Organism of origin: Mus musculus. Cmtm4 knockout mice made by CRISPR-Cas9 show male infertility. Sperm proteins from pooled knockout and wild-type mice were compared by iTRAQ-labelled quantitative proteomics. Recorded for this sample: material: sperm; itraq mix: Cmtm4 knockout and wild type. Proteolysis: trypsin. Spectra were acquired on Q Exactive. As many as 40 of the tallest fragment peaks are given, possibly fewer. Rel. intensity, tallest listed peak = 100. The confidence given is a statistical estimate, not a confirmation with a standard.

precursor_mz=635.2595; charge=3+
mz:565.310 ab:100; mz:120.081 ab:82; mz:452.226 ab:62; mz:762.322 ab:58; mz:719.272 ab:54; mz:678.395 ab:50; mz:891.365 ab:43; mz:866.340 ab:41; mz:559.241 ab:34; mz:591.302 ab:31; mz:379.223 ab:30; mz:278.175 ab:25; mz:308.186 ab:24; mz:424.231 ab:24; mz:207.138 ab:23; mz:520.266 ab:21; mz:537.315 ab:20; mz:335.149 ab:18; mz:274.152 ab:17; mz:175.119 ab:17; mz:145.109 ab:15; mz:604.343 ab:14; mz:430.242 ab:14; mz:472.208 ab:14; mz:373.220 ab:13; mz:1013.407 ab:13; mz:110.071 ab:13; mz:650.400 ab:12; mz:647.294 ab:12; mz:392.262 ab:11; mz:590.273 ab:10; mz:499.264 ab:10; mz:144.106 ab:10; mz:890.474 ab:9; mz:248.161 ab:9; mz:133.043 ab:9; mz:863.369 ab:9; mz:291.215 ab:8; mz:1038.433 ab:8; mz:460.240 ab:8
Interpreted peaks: 110.071 is imm H | 120.081 is imm F | 133.043 is imm C(cam) | 145.109 is cleaved tag | 175.119 is y1 | 274.152 is b1 | 335.149 is y2 | 373.220 is b2 | 430.242 is b3 | 472.208 is y3 | 559.241 is y4 | 590.273 is b4 | 647.294 is b5 | 719.272 is y5 | 762.322 is b6 | 863.369 is a7 | 866.340 is y6 | 891.365 is b7 | 1013.407 is y7 | 1038.433 is b8
Proposed peptide: [iTRAQ4plex]-EVGC[Carbamidomethyl]GDEFFC[Carbamidomethyl]SHC[Carbamidomethyl]R
Conf.: confident, 99%
PTMs: an iTRAQ 4-plex tag on the N-terminus, carbamidomethylation on C4, carbamidomethylation on C10 and carbamidomethylation on C13; Molecular formula: C75[13C]3H114N23[15N]O26S3; Precursor error: -0.1 ppm; Explained intensity: 50%; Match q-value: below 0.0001; Protein match: Iron-sulfur cluster co-chaperone protein HscB (Hscb, A0A0R4J0T0); Protein positions: 48-61; Species: Mus musculus; Neutral mass: 1902.757 Da; Order taken from the database: none